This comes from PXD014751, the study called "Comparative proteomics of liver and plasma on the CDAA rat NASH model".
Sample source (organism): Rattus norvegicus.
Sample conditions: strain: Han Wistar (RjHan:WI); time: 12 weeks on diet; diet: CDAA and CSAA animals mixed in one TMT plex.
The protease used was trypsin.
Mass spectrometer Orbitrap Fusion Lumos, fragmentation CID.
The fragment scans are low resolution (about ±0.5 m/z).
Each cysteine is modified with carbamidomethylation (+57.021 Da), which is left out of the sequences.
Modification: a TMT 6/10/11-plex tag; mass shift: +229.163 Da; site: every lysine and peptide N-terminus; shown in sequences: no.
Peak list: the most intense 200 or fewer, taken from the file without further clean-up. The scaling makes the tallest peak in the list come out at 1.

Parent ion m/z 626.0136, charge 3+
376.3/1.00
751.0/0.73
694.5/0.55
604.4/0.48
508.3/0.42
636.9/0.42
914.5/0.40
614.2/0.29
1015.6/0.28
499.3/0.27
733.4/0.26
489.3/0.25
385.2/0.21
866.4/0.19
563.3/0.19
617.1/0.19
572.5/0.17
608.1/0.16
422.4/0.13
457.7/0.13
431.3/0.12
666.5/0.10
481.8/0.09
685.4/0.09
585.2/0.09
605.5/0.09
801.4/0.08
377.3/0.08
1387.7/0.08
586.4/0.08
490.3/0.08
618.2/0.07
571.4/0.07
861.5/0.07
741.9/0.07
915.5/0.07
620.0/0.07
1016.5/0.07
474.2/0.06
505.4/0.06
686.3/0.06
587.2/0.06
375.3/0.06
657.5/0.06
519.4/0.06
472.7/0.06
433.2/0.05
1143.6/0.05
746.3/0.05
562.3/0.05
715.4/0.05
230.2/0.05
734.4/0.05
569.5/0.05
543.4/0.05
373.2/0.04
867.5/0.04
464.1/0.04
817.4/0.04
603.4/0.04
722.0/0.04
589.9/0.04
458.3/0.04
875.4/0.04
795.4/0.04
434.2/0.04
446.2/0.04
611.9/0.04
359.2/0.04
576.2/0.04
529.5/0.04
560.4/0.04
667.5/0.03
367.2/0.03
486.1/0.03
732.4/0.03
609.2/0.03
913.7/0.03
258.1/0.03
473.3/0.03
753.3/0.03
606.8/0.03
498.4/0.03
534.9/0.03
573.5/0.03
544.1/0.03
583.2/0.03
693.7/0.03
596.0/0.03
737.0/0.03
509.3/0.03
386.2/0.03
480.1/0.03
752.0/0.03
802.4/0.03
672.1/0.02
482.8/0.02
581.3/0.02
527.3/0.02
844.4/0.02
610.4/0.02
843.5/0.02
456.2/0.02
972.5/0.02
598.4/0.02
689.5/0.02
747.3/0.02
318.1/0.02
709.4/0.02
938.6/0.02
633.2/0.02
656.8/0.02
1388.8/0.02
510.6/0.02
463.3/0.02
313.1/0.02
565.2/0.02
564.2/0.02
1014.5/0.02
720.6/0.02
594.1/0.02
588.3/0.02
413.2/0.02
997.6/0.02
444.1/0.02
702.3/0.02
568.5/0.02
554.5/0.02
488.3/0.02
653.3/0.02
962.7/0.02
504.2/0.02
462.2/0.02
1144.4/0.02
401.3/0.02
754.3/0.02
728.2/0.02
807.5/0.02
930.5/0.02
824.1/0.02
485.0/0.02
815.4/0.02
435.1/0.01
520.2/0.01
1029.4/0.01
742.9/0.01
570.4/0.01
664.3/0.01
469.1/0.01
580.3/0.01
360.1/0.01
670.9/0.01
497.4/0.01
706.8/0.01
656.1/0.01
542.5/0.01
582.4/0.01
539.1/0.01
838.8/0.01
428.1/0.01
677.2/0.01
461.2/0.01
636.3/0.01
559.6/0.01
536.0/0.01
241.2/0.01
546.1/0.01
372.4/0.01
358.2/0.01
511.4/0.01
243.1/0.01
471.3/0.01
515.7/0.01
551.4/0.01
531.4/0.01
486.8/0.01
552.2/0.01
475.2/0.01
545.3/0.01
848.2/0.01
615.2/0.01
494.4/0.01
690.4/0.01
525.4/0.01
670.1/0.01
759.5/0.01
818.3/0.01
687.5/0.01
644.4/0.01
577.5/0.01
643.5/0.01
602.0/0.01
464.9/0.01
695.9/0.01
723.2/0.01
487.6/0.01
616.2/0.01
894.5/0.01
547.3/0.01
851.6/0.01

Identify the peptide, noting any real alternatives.
EVLDDLTQEDLK
Estimated confidence: 0.99

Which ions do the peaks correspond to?
376.3 = y1, 751.0 = b11^2+, 694.5 = b10^2+, 604.4 = y3, 508.3 = b7^2+, 636.9 = b9^2+, 914.5 = b6, 1015.6 = b7, 499.3 = b7-H2O^2+, 733.4 = y4, 489.3 = y2, 563.3 = b8-H2O^2+, 572.5 = b8^2+, 457.7 = b6^2+, 431.3 = y5^2+, 481.8 = y6^2+, 685.4 = b10-H2O^2+, 605.5 = y3 isotope, 801.4 = b5, 377.3 = y1 isotope, 1387.7 = b10, 490.3 = y2 isotope, 571.4 = b3, 861.5 = y5, 915.5 = b6 isotope, 1016.5 = b7 isotope, 1143.6 = b8, 734.4 = y4 isotope, 543.4 = a3, 458.3 = b2, 802.4 = b5 isotope, 844.4 = y5-NH3, 843.5 = y5-H2O, 1388.8 = b10 isotope